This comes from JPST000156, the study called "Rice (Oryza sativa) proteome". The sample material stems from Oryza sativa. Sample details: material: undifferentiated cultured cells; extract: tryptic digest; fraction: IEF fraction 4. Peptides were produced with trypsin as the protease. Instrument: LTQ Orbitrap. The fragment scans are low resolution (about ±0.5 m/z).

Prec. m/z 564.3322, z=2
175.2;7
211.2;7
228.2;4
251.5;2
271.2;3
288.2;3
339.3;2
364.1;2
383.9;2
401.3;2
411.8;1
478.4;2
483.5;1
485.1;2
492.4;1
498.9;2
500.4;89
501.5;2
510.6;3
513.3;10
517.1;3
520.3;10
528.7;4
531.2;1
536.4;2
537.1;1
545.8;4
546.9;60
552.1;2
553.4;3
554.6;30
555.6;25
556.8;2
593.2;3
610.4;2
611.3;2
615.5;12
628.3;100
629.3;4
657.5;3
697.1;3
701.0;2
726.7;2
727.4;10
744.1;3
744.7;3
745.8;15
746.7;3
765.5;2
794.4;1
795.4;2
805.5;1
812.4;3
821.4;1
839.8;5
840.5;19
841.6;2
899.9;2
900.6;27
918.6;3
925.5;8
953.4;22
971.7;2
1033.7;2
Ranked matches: {"ARGVEDVLLR": "near certain, 99%"}
Mods: none
Chemical formula: C48H86N16O15
Intensity explained: 59%
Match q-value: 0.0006
Measured neutral mass: 1126.650 Da
Peak labels: 175.2 (y1); 288.2 (y2); 401.3 (y3); 500.4 (y4); 615.5 (y5); 900.6 (y8); 228.2 (b2); 513.3 (b5); 628.3 (b6); 727.4 (b7); 840.5 (b8); 953.4 (b9); 271.2 (y2-NH3); 211.2 (b2-NH3); 925.5 (a9); 501.5 (y4 13C); 629.3 (b6 13C); 841.6 (b8 13C)